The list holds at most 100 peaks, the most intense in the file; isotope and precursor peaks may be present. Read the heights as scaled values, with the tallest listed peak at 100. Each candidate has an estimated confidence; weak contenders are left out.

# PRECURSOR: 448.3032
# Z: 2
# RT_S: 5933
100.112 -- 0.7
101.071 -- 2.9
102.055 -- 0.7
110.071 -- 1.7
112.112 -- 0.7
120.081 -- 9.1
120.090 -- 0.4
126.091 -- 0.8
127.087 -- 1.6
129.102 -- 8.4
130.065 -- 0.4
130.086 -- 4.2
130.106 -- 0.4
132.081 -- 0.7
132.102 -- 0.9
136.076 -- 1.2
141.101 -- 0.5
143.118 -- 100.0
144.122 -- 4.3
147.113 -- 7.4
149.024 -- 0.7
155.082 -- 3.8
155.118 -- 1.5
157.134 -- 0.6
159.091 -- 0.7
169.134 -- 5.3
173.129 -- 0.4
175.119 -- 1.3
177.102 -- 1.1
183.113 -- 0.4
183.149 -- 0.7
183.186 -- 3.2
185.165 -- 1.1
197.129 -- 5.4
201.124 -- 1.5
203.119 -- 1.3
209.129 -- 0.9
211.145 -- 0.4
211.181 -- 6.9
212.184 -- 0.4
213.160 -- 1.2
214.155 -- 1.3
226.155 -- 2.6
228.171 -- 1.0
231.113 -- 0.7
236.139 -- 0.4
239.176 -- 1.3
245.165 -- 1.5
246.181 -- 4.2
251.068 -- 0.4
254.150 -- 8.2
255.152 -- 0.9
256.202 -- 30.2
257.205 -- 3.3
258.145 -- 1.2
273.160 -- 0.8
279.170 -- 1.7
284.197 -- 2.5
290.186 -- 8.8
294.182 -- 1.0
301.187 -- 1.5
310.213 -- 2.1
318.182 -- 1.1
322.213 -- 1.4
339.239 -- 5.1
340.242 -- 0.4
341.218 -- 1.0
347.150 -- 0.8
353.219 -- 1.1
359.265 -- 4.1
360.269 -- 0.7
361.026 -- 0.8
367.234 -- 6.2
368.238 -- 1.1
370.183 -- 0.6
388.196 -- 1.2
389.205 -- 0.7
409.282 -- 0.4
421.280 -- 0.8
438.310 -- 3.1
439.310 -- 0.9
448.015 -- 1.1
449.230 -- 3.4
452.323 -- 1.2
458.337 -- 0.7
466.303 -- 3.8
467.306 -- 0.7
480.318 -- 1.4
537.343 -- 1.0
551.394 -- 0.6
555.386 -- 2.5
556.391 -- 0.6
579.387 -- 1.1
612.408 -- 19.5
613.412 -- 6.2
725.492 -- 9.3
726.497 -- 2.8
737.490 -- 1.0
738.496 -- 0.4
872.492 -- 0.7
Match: [Carbamidomethyl]-LLGPVLVK
Probability correct: 90%
Matched intensity: 72% | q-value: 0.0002 | Protein match: Prefoldin subunit 6 (PFDN6, O15212) | Protein positions: 59-66 | Order taken from the database: none
Assignments:
* 127.087 = internal GP-CO
* 129.102 = y1-H2O
* 130.086 = y1-NH3
* 130.106 = y1-H2O+i
* 143.118 = a1
* 144.122 = a1+i
* 147.113 = y1
* 155.082 = internal GP
* 169.134 = internal PV-CO
* 185.165 = internal VL-CO
* 197.129 = internal PV
* 213.160 = internal VL
* 228.171 = y2-H2O
* 246.181 = y2
* 254.150 = internal GPV
* 255.152 = internal GPV+i
* 256.202 = a2
* 257.205 = a2+i
* 284.197 = b2
* 310.213 = internal PVL
* 341.218 = b3
* 359.265 = y3
* 360.269 = y3+i
* 367.234 = internal LGPV
* 368.238 = internal LGPV+i
* 409.282 = internal PVLV
* 458.337 = y4
* 537.343 = b5
* 555.386 = y5
* 556.391 = y5+i
* 612.408 = y6
* 613.412 = y6+i
* 725.492 = y7
* 726.497 = y7+i

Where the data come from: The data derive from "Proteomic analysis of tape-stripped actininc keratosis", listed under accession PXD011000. The sample is from Homo sapiens. The proteins were cleaved with trypsin. Acquisition details: instrument Q Exactive, fragmentation HCD.